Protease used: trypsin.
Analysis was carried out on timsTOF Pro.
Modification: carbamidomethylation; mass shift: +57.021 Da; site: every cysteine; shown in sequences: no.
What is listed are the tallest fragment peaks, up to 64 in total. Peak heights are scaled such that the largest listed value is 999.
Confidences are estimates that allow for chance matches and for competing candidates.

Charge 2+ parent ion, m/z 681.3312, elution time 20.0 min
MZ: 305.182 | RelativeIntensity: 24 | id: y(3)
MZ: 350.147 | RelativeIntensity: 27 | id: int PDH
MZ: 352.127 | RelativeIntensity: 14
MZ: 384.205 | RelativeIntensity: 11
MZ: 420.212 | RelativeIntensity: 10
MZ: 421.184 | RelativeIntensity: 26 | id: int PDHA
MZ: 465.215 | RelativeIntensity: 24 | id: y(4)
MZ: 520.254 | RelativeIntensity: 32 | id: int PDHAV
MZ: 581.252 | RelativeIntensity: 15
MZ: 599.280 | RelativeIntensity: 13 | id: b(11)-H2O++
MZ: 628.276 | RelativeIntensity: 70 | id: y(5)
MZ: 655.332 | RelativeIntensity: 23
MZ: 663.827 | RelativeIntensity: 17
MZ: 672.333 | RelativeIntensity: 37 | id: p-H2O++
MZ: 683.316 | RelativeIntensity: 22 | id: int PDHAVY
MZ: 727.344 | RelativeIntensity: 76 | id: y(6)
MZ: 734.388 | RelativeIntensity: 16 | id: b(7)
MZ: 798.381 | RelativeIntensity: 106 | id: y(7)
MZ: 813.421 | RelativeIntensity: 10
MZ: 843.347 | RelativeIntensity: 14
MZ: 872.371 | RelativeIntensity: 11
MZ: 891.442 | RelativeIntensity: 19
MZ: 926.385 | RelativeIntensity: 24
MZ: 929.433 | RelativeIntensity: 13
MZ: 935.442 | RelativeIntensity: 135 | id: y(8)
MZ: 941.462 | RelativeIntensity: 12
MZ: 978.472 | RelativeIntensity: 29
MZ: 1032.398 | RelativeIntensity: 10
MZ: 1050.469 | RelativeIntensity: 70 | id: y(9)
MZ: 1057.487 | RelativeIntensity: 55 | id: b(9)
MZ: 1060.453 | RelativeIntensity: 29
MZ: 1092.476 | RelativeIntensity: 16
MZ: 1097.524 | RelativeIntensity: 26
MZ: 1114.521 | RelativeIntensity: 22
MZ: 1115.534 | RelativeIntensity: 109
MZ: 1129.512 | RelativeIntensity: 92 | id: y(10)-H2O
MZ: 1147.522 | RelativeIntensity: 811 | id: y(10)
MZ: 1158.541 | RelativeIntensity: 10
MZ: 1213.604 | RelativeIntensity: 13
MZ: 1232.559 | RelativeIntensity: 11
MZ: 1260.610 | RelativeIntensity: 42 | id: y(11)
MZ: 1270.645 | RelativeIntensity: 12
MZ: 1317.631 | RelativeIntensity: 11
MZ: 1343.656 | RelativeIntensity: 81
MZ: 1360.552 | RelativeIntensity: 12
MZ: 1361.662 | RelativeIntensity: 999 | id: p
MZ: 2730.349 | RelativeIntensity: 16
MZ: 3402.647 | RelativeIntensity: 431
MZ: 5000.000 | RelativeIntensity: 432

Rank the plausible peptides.
TLPDHAVYCGTK (prob. 0.99)

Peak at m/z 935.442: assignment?
Ion y(8) is the peak at m/z 935.442: the last 8 residues (HAVYCGTK), charge 1+.

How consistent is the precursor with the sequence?
Calculation gives m/z 681.3295, hence an error of +2.4 ppm.